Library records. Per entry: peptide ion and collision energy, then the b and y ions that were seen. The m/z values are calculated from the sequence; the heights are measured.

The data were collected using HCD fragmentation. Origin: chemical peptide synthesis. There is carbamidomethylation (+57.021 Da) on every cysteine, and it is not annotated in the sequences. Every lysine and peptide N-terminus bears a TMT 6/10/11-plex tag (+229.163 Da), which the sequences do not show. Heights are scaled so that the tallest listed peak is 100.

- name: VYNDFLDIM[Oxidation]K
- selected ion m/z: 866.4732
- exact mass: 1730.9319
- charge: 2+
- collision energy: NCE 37
Ion m/z | Relative [%] | label
---: | ---: | ---:
329.239 | 60 | b1+
376.276 | 28 | y1+
492.302 | 28 | b2+
523.311 | 9 | y2+
606.345 | 19 | b3+
636.395 | 14 | y3+
721.372 | 100 | b4+
751.422 | 6 | y4+
864.506 | 6 | y5+
868.440 | 36 | b5+
981.524 | 28 | b6+
1011.575 | 6 | y6+
1096.551 | 100 | b7+
1126.602 | 4 | y7+
1209.635 | 17 | b8+
1240.645 | 4 | y8+
1403.708 | 4 | y9+

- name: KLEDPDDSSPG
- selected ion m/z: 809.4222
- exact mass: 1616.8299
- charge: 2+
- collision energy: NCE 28
Ion m/z | Relative [%] | label
---: | ---: | ---:
173.092 | 45 | y2+
260.124 | 9 | y3+
521.321 | 1 | b5++
578.834 | 31 | b6++
587.428 | 4 | b1+
636.348 | 76 | b7++
674.263 | 15 | y7+
679.864 | 32 | b8++
700.512 | 2 | b2+
723.380 | 100 | b9++
771.906 | 6 | b10++
829.555 | 7 | b3+
944.582 | 32 | b4+
1156.661 | 3 | b6+
1271.688 | 5 | b7+
1358.720 | 4 | b8+
1445.752 | 9 | b9+

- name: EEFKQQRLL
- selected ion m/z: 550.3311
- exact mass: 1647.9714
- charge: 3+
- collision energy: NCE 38
Ion m/z | Relative [%] | label
---: | ---: | ---:
132.102 | 8 | y1+
245.186 | 13 | y2+
359.213 | 17 | b1+
401.287 | 4 | y3+
488.255 | 34 | b2+
496.794 | 100 | b4++
507.835 | 9 | y6++
529.346 | 8 | y4+
560.824 | 87 | b5++
581.369 | 35 | y7++
624.853 | 44 | b6++
635.324 | 9 | b3+
645.890 | 32 | y8++
657.404 | 9 | y5+

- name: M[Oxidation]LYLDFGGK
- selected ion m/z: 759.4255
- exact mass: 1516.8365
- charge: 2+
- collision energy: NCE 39
Ion m/z | Relative [%] | label
---: | ---: | ---:
376.276 | 35 | y1+
377.206 | 45 | b1+
433.297 | 29 | y2+
490.319 | 55 | y3+
637.387 | 100 | y4+
653.353 | 8 | b3+
752.414 | 42 | y5+
766.437 | 2 | b4+
865.498 | 24 | y6+
881.464 | 4 | b5+
1028.561 | 16 | y7+
1141.646 | 10 | y8+

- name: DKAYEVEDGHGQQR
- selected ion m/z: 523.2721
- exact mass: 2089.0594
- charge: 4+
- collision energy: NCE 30
Ion m/z | Relative [%] | label
---: | ---: | ---:
175.119 | 9 | y1+
303.178 | 5 | y2+
313.162 | 48 | y5++
341.673 | 100 | y6++
345.197 | 6 | b1+
351.731 | 4 | b2++
387.250 | 9 | b3++
399.186 | 26 | y7++
431.236 | 8 | y3+
463.707 | 5 | y8++
468.781 | 20 | b4++
488.258 | 89 | y4+
513.242 | 7 | y9++
533.303 | 74 | b5++
534.944 | 22 | b10+++
553.951 | 9 | b11+++
582.630 | 3 | y13+++
582.837 | 31 | b6++
596.637 | 5 | b12+++
625.316 | 7 | y5+
639.323 | 6 | b13+++
647.358 | 24 | b7++
682.338 | 6 | y6+
704.872 | 68 | b8++
733.382 | 41 | b9++
797.365 | 6 | y7+
926.407 | 3 | y8+

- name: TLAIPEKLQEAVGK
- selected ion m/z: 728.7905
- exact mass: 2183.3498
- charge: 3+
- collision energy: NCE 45
Ion m/z | Relative [%] | label
---: | ---: | ---:
331.218 | 39 | b1+
376.276 | 11 | y1+
433.297 | 31 | y2+
444.302 | 53 | b2+
515.339 | 100 | b3+
532.366 | 15 | y3+
603.403 | 17 | y4+
606.392 | 6 | b7++
628.423 | 36 | b4+
662.934 | 2 | b8++
665.927 | 3 | y8++
726.963 | 4 | b9++
732.445 | 11 | y5+
778.974 | 10 | y10++
791.484 | 5 | b10++
827.003 | 2 | b11++
854.518 | 4 | b6+
860.504 | 8 | y6+
927.577 | 2 | y13++
973.588 | 6 | y7+
1556.941 | 3 | y10+

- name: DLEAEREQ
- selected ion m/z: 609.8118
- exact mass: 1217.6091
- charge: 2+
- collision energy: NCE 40
Ion m/z | Relative [%] | label
---: | ---: | ---:
147.076 | 51 | y1+
345.197 | 91 | b1+
432.220 | 28 | y3+
458.281 | 32 | b2+
472.256 | 29 | b6++
536.777 | 10 | b7++
587.324 | 100 | b3+
632.300 | 30 | y5+
658.361 | 69 | b4+
761.342 | 12 | y6+
787.404 | 40 | b5+
874.427 | 72 | y7+

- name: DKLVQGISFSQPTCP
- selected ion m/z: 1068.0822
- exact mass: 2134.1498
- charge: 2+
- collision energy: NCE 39
Ion m/z | Relative [%] | label
---: | ---: | ---:
116.071 | 13 | y1+
276.101 | 81 | y2+
345.197 | 35 | b1+
377.149 | 14 | y3+
474.202 | 39 | y4+
606.889 | 86 | b7++
650.405 | 100 | b8++
702.455 | 57 | b2+
723.940 | 22 | b9++
767.456 | 31 | b10++
815.539 | 64 | b3+
831.485 | 17 | b11++
914.608 | 48 | b4+
1042.666 | 42 | b5+
1099.688 | 62 | b6+
1212.772 | 32 | b7+
1299.804 | 21 | b8+
1446.872 | 8 | b9+
1533.904 | 9 | b10+

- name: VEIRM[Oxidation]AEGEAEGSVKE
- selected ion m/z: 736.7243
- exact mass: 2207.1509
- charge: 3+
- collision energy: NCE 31
Ion m/z | Relative [%] | label
---: | ---: | ---:
148.060 | 3 | y1+
329.239 | 20 | b1+
364.237 | 26 | b4++
437.755 | 7 | b5++
458.281 | 62 | b2+
473.273 | 9 | b6++
474.764 | 4 | y7++
505.318 | 63 | y2+
537.794 | 44 | b7++
571.365 | 10 | b3+
604.387 | 26 | y3+
630.826 | 45 | b9++
691.419 | 28 | y4+
730.866 | 55 | b11++
748.440 | 100 | y5+
759.377 | 7 | b12++
802.893 | 14 | b13++
852.427 | 10 | b14++
875.946 | 31 | y14++
877.483 | 25 | y6+
940.467 | 8 | y15++
948.520 | 37 | y7+

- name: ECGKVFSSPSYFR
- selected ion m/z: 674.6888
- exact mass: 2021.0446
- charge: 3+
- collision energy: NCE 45
Ion m/z | Relative [%] | label
---: | ---: | ---:
175.119 | 100 | y1+
243.129 | 3 | y3++
322.187 | 14 | y2+
359.213 | 41 | b1+
467.265 | 41 | b4++
485.251 | 12 | y3+
516.799 | 37 | b5++
519.243 | 19 | b2+
572.283 | 7 | y4+
576.265 | 10 | b3+
590.333 | 24 | b6++
633.849 | 30 | b7++
669.336 | 37 | y5+
677.365 | 27 | b8++
723.901 | 2 | y10++
725.892 | 1 | b9++
752.411 | 3 | y11++
756.367 | 16 | y6+
769.408 | 7 | b10++
832.427 | 4 | y12++
843.400 | 23 | y7+
924.474 | 3 | b12++
990.468 | 29 | y8+
1032.591 | 3 | b5+
1089.536 | 18 | y9+
1353.724 | 2 | b8+

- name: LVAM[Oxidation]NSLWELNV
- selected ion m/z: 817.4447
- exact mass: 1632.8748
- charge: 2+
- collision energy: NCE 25
Ion m/z | Relative [%] | label
---: | ---: | ---:
232.129 | 23 | y2+
343.254 | 1 | b1+
345.213 | 12 | y3+
442.323 | 7 | b2+
474.256 | 5 | y4+
513.360 | 3 | b3+
660.335 | 4 | y5+
774.438 | 7 | b5+
861.470 | 16 | b6+
974.554 | 100 | b7+
1160.634 | 31 | b8+
1289.676 | 32 | b9+
1402.760 | 17 | b10+

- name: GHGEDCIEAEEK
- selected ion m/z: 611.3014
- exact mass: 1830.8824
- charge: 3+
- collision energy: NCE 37
Ion m/z | Relative [%] | label
---: | ---: | ---:
212.629 | 8 | b2++
241.140 | 9 | b3++
287.192 | 4 | b1+
305.661 | 26 | b4++
363.174 | 94 | b5++
376.276 | 47 | y1+
424.251 | 19 | b2+
443.190 | 100 | b6++
481.272 | 8 | b3+
499.732 | 8 | b7++
505.318 | 46 | y2+
564.253 | 12 | b8++
599.772 | 2 | b9++
610.315 | 10 | b4+
634.361 | 33 | y3+
705.398 | 44 | y4+
725.342 | 33 | b5+
834.441 | 30 | y5+
885.372 | 17 | b6+
947.525 | 4 | y6+
998.456 | 3 | b7+
1127.499 | 2 | b8+

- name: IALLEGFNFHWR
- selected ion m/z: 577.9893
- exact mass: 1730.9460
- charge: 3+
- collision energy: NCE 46
Ion m/z | Relative [%] | label
---: | ---: | ---:
175.119 | 57 | y1+
249.632 | 4 | y3++
343.254 | 49 | b1+
361.198 | 22 | y2+
414.291 | 100 | b2+
498.257 | 15 | y3+
527.375 | 88 | b3+
640.460 | 25 | b4+
645.326 | 11 | y4+
759.369 | 15 | y5+
769.502 | 9 | b5+
826.524 | 10 | b6+
963.458 | 7 | y7+
1092.501 | 4 | y8+